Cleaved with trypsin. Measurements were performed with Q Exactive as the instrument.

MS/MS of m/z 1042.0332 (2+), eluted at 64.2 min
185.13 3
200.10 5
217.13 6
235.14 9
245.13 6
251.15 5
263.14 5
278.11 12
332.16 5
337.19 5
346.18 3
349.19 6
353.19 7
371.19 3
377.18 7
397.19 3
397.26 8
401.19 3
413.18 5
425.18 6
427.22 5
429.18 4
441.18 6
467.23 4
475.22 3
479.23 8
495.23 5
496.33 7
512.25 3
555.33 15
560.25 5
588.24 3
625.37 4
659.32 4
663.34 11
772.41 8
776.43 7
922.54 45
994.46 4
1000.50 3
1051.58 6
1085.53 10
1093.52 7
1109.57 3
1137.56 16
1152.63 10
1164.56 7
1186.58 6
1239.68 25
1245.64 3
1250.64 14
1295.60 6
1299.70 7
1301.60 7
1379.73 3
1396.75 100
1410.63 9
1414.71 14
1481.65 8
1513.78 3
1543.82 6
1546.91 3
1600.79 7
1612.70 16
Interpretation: YVGGYFPFTEPSIEVHIK
Confidence in the match: 0.99
Modified residues: none
Elemental formula: C101H143N21O27
Precursor error: +2.7 ppm
Backbone bonds with an ion: 11 of 17
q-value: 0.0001
Order not fixed by the main ion series: Y1-V2, P11-I13, H16-K18
Identified fragments:
y_12	1396.75
y_8	922.54
internal GGY	278.11
internal PSIEVH	663.34
y_10	1152.63
a_2	235.14
y_13++	772.41
y_3	397.26
y_11	1299.70
y_4	496.33
b_4	377.18
a_4	349.19
y_13	1543.82
internal GGYF	425.18
b_2-H2O	245.13
y_9	1051.58
internal HI	251.15
b_2	263.14
internal EPSI	427.22
y_5	625.37
internal PFT	346.18
y_12-NH3	1379.73
internal PFTE	475.22
Apparently also in the isolation window: DGSNVMADMAVQC(+57.02)FAGNAAR (2+, m/z 1042.95): y_9 994.46, y_10 1093.52, y_11 1164.56, y_12 1295.60, y_13 1410.63, y_15 1612.70